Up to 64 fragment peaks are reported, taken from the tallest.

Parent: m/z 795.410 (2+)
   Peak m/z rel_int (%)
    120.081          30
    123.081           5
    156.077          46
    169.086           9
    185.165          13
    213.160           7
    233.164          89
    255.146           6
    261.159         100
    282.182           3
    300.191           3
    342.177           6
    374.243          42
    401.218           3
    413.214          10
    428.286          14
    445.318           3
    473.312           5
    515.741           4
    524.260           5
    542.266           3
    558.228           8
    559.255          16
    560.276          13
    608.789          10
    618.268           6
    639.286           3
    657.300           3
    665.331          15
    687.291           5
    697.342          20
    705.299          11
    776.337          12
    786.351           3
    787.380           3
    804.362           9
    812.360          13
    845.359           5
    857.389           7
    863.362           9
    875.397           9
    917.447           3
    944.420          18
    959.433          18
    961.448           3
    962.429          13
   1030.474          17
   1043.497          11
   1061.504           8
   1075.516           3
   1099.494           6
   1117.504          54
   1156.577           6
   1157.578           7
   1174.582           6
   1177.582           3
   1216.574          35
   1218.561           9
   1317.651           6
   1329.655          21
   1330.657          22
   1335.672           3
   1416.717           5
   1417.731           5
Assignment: FIIVSAFDHFASVH, almost certain, 99%
Chemical formula: C77H108N18O19
Calculated monoisotopic mass: 1588.8038 Da
Cleavages seen: 12 of 13
From protein: Intraflagellar transport protein 25 homolog (IFT25, Q9Y547)
Position in protein: 117-130
Protein's organism: Homo sapiens
Measured neutral mass: 1588.805 Da
Stretches of unproven order: F1-I2
Explained peaks:
* 156.077 = y1
* 255.146 = y2
* 342.177 = y3
* 413.214 = y4
* 560.276 = y5
* 697.342 = y6
* 812.360 = y7
* 959.433 = y8
* 1030.474 = y9
* 515.741 = y9++
* 1117.504 = y10
* 559.255 = y10++
* 1216.574 = y11
* 608.789 = y11++
* 1329.655 = y12
* 665.331 = y12++
* 261.159 = b2
* 374.243 = b3
* 473.312 = b4
* 1335.672 = b12
* 542.266 = y5-H2O
* 1099.494 = y10-H2O
* 1317.651 = b12-H2O
* 1416.717 = b13-H2O
* 233.164 = a2
* 445.318 = a4
* 185.165 = internal-IV-CO
* 213.160 = internal-IV
* 282.182 = internal-IVS-H2O
* 300.191 = internal-IVS
* 120.081 = F immonium
* 1330.657 = y12 13C
* 1417.731 = b13-H2O 13C

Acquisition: organism=Homo sapiens. Recorded for this sample: run type: fraction series; strain: HEK293; material: cells; fraction: 14. The technique used to fragment the peptides was HCD.